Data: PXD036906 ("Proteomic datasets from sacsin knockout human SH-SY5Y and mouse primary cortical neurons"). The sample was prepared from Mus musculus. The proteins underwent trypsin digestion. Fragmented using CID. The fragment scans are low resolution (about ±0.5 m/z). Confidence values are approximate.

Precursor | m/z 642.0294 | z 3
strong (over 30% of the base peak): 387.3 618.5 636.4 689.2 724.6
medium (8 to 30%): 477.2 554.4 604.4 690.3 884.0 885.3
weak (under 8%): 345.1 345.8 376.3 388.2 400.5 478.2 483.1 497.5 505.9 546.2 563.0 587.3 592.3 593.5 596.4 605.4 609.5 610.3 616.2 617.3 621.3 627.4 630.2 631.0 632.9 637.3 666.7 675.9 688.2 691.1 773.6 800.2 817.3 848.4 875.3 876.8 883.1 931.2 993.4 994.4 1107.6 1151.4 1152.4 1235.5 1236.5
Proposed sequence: (+229.16)-K(+229.16)ADGYNQPDTK(+229.16), 99%
Mass error: -0.3 ppm; Explained intensity: 64%; Bonds covered: 7 of 10; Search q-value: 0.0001; Taxon: Mus musculus; Measured neutral mass: 1923.066 Da; Residues the ladder does not order: K1-D3, G4-Y5
Matched peaks:
  345.1 y4++
  376.3 y1
  387.3 b3++
  477.2 y2
  478.2 y2 iso1
  497.5 b5++
  554.4 b6++
  592.3 y3
  609.5 b7-H2O++
  618.5 b7++
  689.2 y4
  690.3 y4 iso1
  724.6 b9++
  773.6 b3
  817.3 y5
  1107.6 b6
  1151.4 y8
  1152.4 y8 iso1